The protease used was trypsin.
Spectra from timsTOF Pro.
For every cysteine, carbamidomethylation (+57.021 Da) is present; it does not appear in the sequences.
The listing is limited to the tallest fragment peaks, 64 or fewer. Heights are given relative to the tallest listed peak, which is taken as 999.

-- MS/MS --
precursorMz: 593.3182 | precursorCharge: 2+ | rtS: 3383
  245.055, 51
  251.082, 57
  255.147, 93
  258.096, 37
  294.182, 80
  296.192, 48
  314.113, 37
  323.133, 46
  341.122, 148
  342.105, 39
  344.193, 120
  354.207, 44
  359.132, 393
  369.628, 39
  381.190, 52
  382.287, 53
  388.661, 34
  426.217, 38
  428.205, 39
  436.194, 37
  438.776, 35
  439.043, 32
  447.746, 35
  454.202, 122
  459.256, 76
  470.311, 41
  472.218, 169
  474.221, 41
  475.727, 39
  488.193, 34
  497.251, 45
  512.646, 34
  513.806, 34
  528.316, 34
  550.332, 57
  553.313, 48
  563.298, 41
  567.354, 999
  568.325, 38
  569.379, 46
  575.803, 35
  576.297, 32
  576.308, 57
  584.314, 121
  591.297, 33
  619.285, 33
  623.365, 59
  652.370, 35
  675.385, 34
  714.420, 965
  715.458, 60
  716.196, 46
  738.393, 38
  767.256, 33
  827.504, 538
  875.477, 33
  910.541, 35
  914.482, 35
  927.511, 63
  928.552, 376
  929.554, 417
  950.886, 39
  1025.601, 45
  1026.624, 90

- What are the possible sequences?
  1) CPTIFPVVPR - 99%

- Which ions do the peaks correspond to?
  470.311 y4, 567.354 y5, 714.420 y6, 827.504 y7, 928.552 y8, 1025.601 y9, 359.132 b3, 472.218 b4, 619.285 b5, 914.482 b8, 255.147 y2-NH3, 354.207 y3-NH3, 550.332 y5-NH3, 910.541 y8-H2O, 341.122 b3-H2O, 454.202 b4-H2O, 584.314 precursor-H2O^2, 296.192 int(PVV), 344.193 int(FPV), 459.256 int(PTIF), 929.554 y8+i